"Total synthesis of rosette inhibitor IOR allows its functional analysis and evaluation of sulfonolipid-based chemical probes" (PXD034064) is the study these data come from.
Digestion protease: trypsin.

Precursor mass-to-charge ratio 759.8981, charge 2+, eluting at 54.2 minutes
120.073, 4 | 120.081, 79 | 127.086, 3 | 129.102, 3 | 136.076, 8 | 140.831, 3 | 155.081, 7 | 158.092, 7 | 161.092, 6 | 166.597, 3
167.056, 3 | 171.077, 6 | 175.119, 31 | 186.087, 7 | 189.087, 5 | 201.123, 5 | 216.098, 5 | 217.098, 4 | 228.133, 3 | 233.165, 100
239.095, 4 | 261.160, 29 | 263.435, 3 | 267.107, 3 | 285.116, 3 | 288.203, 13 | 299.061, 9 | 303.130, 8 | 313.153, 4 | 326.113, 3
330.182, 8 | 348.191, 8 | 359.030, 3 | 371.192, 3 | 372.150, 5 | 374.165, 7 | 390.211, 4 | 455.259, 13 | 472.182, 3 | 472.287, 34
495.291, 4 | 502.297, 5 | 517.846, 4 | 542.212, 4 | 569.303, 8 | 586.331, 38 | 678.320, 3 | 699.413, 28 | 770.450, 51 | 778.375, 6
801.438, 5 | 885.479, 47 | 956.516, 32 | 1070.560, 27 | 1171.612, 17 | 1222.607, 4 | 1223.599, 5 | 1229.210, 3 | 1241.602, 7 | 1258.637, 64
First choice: FISTNADAINPTVR (confidence 99%)
Monoisotopic mass: 1517.7838 Da; Error: -1.4 ppm; Bonds covered: 10 of 13; Source protein: Uncharacterized protein (PTSG_05385, F2UA97); Position in protein: 579-592; Taxon: Salpingoeca rosetta; Order not fixed by the main ion series: F1-I2, P11-V13
Matched peaks: 120.081 [imm. F]; 158.092 [y1-NH3]; 161.092 [int. ST-CO]; 171.077 [int. ST-H2O]; 175.119 [y1]; 186.087 [int. NA]; 189.087 [int. ST]; 201.123 [int. IS]; 216.098 [int. TN]; 228.133 [int. IN]; 233.165 [a2]; 261.160 [b2]; 303.130 [int. STN]; 313.153 [int. NPT]; 330.182 [b3-H2O]; 348.191 [b3]; 371.192 [int. ADAI]; 372.150 [int. NADA]; 374.165 [int. STNA]; 455.259 [y4-NH3]; 472.287 [y4]; 569.303 [y5-NH3]; 586.331 [y5]; 699.413 [y6]; 770.450 [y7]; 885.479 [y8]; 956.516 [y9]; 1070.560 [y10]; 1171.612 [y11]; 1241.602 [y12-NH3]; 1258.637 [y12]